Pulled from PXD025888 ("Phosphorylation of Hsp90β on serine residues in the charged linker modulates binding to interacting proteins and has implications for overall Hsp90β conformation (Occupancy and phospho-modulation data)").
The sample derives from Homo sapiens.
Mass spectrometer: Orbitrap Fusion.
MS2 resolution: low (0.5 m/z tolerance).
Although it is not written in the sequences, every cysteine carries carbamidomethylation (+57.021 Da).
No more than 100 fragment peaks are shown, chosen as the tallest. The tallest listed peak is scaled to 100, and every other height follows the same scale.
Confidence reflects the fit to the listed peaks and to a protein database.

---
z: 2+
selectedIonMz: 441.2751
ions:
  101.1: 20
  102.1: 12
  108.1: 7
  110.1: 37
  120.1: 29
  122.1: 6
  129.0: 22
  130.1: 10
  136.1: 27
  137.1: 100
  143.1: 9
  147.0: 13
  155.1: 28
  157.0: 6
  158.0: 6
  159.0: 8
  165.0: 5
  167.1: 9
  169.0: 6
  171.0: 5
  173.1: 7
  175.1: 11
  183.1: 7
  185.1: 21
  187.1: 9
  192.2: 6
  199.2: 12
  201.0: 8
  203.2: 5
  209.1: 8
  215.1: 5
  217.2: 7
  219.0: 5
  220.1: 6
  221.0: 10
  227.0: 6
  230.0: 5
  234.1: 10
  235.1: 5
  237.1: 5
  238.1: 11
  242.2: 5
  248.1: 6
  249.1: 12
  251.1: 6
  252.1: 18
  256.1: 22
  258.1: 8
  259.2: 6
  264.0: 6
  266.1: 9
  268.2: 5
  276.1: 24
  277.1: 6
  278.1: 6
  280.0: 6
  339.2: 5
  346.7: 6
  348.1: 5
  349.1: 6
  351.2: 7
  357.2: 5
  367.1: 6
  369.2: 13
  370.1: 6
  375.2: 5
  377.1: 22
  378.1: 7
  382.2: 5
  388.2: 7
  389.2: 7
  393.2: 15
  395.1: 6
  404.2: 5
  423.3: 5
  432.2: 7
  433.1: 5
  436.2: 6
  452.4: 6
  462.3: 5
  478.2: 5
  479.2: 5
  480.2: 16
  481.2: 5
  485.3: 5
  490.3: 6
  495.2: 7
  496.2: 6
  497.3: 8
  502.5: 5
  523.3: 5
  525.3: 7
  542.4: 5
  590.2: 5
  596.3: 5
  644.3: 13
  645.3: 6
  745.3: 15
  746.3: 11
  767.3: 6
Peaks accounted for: 155.1 y1 +K[Label:13C(6)15N(2)], 256.1 y2 +T, 369.2 y3 +L, 497.3 y4 +Q, 249.1 y4 2+, 644.3 y5 +F, 745.3 y6 +T, 238.1 b2 +K[Label:13C(6)15N(2)]T, 137.1 y1-H2O, 351.2 y3-H2O, 480.2 y4-NH3, 220.1 b2-H2O, 221.0 b2-NH3, 367.1 b3-H2O, 495.2 b4-H2O, 357.2 a3, 120.1 Imm-F, 481.2 y4-NH3 isotope, 645.3 y5 isotope
Interpretation: K[Label:13C(6)15N(2)]TFQLTK[Label:13C(6)15N(2)]
Conf.: likely, 75%
Competing matches: K[Label:13C(6)15N(2)]TFQITK[Label:13C(6)15N(2)] [unlikely, 25%]
I/L variants: identical fragment masses.
Observed mass: 880.536 Da